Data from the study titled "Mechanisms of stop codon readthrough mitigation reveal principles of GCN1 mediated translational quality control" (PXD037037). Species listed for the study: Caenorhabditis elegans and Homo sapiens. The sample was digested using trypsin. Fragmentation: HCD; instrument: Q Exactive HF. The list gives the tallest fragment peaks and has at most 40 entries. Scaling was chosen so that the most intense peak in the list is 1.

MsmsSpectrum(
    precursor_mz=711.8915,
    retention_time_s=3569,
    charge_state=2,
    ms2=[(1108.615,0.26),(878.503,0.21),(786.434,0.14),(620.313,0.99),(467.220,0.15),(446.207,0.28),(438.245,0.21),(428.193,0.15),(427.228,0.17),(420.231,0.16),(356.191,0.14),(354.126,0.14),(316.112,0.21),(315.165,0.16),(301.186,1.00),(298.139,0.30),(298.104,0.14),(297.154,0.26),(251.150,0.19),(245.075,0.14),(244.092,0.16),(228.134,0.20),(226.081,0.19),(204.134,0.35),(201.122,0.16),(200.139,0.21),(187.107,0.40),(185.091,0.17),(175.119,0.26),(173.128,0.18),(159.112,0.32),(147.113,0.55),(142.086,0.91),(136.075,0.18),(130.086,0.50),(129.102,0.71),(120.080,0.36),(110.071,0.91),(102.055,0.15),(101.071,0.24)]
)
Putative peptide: K(+58.01)QMVIDVLHPGK (75%)
Precursor neutral mass: 1421.768 Da
Interpreted peaks: imm. Q (101.071), imm. H (110.071), y_1-18 (129.102), y_1-17 (130.086), y_1 (147.113), a_1 (159.112), y_2-17 (187.107), y_2 (204.134), int. LH (251.150), b_2-18 (297.154), b_2-17 (298.139), y_3 (301.186), b_2 (315.165), b_3-18 (428.193), y_4 (438.245), b_3 (446.207), y_8 (878.503), y_10 (1108.615)